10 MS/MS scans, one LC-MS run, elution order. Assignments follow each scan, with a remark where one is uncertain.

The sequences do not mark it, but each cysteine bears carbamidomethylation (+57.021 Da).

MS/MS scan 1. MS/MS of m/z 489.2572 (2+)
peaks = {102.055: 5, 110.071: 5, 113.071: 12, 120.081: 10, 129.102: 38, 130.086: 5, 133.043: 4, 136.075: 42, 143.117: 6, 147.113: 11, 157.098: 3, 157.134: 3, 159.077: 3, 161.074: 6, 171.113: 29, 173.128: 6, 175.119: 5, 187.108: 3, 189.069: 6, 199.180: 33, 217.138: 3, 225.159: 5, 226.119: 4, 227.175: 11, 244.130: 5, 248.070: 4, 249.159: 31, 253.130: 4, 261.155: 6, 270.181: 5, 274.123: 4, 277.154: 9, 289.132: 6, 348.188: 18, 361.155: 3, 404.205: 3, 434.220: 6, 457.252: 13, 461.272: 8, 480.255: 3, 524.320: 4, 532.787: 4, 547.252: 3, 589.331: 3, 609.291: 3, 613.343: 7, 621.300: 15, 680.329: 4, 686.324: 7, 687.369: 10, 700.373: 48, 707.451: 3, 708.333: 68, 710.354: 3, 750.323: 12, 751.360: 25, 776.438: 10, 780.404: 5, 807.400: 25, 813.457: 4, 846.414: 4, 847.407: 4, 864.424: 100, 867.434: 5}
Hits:
  IGVSCISNK - confident
Fragment ions:
y1-18	129.10
y1-17	130.09
imm. C(cam)	133.04
a2	143.12
y1	147.11
GV internal	157.10
b2	171.11
VS internal	187.11
y2-17	244.13
SC internal	248.07
y2	261.16
b3	270.18
CI internal	274.12
y3	348.19
SCI internal	361.16
y7(2+)	404.21
y4	461.27
parent-18(2+)	480.26
y5	621.30
y6	708.33
y7	807.40
y8-18	846.41
y8	864.42

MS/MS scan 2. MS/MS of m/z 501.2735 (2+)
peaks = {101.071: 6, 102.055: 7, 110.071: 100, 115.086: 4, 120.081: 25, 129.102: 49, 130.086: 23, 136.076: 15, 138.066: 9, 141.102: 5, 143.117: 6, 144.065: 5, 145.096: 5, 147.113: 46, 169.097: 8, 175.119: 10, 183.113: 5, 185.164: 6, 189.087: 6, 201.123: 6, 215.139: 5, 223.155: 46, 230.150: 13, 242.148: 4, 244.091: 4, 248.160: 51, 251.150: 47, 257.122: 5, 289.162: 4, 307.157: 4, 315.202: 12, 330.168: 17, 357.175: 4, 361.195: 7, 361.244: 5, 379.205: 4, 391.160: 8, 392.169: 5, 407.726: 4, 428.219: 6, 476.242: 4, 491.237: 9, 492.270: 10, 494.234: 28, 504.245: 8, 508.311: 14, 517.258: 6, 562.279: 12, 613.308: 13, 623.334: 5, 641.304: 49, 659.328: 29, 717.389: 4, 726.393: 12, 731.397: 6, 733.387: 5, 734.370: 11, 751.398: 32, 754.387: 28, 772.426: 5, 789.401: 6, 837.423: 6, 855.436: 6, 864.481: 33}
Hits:
  HLQDFITK - confident
Fragment ions:
imm. Q	101.07
imm. H	110.07
imm. F	120.08
y1-18	129.10
y1-17	130.09
y1	147.11
IT internal	215.14
a2	223.16
y2-18	230.15
LQ internal	242.15
QD internal	244.09
y2	248.16
b2	251.15
LQD internal	357.18
b3-18	361.20
y3	361.24
b3	379.21
QDF internal	391.16
b7(2+)	428.22
parent-18(2+)	492.27
b4	494.23
LQDF internal	504.25
y4	508.31
a5	613.31
y5	623.33
b5	641.30
a6	726.39
y6-18	733.39
y6-17	734.37
y6	751.40
b6	754.39
b7-18	837.42
b7	855.44
y7	864.48

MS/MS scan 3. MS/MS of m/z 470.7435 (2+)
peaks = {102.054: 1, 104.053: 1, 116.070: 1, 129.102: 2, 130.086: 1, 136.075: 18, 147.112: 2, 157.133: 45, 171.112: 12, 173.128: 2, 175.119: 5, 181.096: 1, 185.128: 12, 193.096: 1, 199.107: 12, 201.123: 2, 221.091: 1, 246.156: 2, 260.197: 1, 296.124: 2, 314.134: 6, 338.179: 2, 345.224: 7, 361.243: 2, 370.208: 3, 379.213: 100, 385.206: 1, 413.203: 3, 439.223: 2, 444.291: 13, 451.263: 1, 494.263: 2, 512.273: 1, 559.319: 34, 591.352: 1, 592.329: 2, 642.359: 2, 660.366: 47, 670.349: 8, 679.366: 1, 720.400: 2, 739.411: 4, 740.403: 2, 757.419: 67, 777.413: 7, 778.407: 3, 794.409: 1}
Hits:
  YGEMVTLK - probable
Fragment ions:
imm. E	102.05
imm. M	104.05
y1-18	129.10
y1-17	130.09
imm. Y	136.08
y1	147.11
a2	193.10
b2	221.09
y2	260.20
y3	361.24
y5	591.35
y6	720.40
y7	777.41
Likely interfering peptide: ALPTDVVAR, 2+, precursor 471.27. Ions: y1 175.12, b2 185.13, y2 246.16, y3 345.22, y4 444.29, y5 559.32, y6 660.37, y7 757.42

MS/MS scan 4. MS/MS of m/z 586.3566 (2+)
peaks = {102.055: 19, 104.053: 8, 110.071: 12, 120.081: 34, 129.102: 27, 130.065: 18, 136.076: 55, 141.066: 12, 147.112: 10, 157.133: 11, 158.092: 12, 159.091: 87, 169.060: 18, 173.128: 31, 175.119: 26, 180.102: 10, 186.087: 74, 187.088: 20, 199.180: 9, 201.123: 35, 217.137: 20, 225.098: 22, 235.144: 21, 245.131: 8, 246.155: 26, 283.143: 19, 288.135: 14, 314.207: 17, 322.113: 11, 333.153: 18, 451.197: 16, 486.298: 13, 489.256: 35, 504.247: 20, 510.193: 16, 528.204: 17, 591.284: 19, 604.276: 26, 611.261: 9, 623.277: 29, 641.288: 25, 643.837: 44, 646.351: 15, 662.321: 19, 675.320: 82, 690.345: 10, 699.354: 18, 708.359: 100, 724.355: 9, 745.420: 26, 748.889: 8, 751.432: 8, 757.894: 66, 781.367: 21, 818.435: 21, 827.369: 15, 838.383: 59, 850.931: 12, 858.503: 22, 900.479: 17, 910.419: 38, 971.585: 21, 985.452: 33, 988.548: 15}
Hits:
  SILLVDDRIK - probable
Fragment ions:
y1-18	129.10
y1	147.11
a2	173.13
b2	201.12
b3	314.21
y8(2+)	486.30
y5	646.35
y6	745.42
y7	858.50
y8	971.59
Likely interfering peptide: SHSESIWVETERPISVEEAR, 4+, precursor 586.04. Ions: y1 175.12, b2 225.10, y2 246.16, b5 528.20, b6 641.29, y6 690.35, b7 827.37, y8 900.48

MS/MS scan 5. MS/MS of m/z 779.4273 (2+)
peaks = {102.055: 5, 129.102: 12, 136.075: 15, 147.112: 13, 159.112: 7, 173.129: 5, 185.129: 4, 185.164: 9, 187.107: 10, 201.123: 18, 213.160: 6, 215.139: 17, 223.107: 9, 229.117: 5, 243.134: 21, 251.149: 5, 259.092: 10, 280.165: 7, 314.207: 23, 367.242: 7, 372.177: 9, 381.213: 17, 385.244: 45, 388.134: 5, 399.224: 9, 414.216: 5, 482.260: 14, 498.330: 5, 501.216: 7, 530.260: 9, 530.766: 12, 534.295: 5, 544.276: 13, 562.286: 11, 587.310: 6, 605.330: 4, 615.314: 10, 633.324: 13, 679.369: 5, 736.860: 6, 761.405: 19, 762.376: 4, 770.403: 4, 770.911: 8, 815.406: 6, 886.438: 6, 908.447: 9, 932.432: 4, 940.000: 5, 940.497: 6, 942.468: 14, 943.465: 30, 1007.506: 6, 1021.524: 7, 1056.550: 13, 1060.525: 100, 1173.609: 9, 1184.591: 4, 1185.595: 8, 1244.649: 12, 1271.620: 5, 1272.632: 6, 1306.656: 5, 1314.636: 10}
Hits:
  SLIAIPSISRDEEK - possible
  SLIAIPSLSRDEEK - possible
Fragment ions, taking the likeliest candidate:
imm. E	102.06
y1-18	129.10
y1	147.11
a2	173.13
b2	201.12
b3	314.21
b4	385.24
b5	498.33
y9(2+)	530.77
y10(2+)	587.31
y12(2+)	679.37
parent-17(2+)	770.91
y9	1060.53
y10	1173.61
y11	1244.65
Likely interfering peptide: IEEELGANAVYGYK, 2+, precursor 778.38. Ions: b2 243.13, b3 372.18, b4 501.22, y4 530.26, y9 942.47, y11 1184.59

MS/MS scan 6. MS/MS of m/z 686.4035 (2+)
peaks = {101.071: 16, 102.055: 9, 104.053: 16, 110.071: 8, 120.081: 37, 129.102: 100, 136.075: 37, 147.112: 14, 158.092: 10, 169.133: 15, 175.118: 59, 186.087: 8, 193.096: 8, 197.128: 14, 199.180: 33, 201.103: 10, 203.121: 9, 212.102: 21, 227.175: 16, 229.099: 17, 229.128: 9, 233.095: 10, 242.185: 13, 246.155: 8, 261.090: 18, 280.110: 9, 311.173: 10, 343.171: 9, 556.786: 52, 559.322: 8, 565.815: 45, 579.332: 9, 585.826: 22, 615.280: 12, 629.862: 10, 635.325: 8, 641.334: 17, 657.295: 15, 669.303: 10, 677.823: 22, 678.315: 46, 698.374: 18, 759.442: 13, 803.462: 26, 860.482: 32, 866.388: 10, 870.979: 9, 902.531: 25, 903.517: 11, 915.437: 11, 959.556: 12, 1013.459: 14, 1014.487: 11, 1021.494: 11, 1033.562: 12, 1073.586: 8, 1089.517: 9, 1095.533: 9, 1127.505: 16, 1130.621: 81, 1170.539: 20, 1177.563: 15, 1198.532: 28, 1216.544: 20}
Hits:
  LKPMVTLDSVLR - confident
Fragment ions:
imm. M	104.05
y1-17	158.09
y1	175.12
b2	242.19
y10(2+)	565.82
y11(2+)	629.86
y7	803.46
y8	902.53
y9	1033.56
y10	1130.62
Likely interfering peptide: LSPNVTSIAEIAR, 2+, precursor 685.89. Ions: y2 246.16, y5 559.32, y8 860.48, y9 959.56, y10 1073.59

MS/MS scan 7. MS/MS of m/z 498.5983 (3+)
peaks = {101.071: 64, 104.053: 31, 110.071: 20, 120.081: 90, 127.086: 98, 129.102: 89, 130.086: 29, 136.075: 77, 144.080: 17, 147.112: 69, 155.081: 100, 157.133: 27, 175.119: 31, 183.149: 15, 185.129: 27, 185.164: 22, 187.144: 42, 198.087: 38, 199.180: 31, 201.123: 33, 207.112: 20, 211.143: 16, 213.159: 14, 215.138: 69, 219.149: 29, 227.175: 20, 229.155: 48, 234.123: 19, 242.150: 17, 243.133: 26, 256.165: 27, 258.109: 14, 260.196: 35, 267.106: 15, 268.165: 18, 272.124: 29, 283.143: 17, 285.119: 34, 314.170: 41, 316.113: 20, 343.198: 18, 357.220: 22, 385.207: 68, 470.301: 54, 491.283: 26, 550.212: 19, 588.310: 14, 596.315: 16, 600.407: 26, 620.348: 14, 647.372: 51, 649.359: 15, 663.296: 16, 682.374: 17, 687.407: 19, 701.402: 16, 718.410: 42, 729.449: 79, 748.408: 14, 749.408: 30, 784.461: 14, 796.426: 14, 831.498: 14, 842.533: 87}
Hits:
  AYDEAILAGVSGVTK - probable
Fragment ions:
y1-18	129.10
y1-17	130.09
imm. Y	136.08
y1	147.11
a2	207.11
y5	491.28
b5	550.21
y7	647.37
b6	663.30
y8	718.41
y9	831.50

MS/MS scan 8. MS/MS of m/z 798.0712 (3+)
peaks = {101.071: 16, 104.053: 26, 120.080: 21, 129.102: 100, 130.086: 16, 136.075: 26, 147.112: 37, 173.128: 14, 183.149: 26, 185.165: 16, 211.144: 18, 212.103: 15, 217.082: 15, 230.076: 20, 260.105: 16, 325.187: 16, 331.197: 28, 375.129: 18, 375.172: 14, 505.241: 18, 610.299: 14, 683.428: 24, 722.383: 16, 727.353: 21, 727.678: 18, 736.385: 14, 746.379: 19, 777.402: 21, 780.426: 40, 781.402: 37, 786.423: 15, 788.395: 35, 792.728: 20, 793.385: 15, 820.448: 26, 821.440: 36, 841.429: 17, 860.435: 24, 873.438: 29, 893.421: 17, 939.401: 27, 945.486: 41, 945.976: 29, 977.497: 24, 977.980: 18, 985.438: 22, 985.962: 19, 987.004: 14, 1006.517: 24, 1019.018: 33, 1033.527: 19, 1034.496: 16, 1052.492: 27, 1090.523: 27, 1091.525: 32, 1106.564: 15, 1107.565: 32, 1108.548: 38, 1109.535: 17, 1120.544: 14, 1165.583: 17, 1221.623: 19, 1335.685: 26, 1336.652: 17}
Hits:
  LPNLDTYPEIKPQYVTPEM[Oxidation]K - probable
Fragment ions:
imm. Q	101.07
imm. M	104.05
y1-18	129.10
y1-17	130.09
imm. Y	136.08
y1	147.11
a2	183.15
b2	211.14
y3(2+)	212.10
b3	325.19
y10-17(2+)	610.30
y13(2+)	788.40
y16-64(2+)	945.98
y16(2+)	977.98
y9-18	1090.52
y18(2+)	1091.53
y9	1108.55

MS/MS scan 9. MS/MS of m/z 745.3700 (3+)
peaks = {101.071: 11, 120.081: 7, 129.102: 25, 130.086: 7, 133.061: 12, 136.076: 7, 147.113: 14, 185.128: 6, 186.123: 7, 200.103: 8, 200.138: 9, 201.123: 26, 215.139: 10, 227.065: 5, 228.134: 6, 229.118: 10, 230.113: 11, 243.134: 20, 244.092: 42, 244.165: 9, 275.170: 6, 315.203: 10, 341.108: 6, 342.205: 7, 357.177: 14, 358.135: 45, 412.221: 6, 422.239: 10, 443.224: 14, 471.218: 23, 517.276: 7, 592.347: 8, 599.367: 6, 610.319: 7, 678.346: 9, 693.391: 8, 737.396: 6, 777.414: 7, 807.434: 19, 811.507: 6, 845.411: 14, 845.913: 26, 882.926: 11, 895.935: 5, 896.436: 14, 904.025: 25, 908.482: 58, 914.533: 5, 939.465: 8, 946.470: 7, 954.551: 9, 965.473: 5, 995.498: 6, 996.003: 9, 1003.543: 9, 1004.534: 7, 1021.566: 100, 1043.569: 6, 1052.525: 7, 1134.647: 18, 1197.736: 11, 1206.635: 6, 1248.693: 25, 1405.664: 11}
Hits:
  DIQLSSGKPTDWEVSFEPAK - probable
Fragment ions:
imm. Q	101.07
imm. F	120.08
y1-18	129.10
y1-17	130.09
y1	147.11
y2-18	200.14
a2	201.12
b2	229.12
y3	315.20
b3	357.18
y6	678.35
y7	777.41
y16(2+)	882.93
b16(2+)	895.94
b9-18	908.48
y17(2+)	939.47
y12	1405.66

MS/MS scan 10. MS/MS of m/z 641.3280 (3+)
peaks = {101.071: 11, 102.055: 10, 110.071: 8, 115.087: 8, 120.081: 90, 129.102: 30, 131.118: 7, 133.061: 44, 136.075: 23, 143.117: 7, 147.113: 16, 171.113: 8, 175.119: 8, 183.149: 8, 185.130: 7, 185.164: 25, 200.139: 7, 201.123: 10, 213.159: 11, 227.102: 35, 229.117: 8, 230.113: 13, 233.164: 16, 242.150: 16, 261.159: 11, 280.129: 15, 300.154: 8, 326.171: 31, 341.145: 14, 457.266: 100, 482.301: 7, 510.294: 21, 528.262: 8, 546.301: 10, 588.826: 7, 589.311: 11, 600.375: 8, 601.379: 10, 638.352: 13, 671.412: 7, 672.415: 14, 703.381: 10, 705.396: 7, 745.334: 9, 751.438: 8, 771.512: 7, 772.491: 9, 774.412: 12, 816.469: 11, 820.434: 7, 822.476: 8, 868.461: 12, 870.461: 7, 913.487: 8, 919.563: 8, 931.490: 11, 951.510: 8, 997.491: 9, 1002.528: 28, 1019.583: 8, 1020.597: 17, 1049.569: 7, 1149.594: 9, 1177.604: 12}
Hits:
  LQPDQYPEEALSALGYK - probable
Fragment ions:
imm. Q	101.07
imm. E	102.06
y1-18	129.10
imm. Y	136.08
y1	147.11
b2	242.15
y11(2+)	589.31
y6	638.35
y7	751.44
y8	822.48
y9	951.51
y11	1177.60

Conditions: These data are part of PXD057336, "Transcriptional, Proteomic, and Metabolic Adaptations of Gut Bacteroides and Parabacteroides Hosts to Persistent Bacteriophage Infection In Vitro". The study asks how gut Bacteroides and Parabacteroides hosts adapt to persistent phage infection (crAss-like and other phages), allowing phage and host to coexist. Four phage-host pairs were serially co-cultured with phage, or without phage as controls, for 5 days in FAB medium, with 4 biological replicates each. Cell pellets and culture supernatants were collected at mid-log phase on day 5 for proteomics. Proteins were cut into peptides with trypsin. MS2 spectra: HCD, acquired on Orbitrap Exploris 480.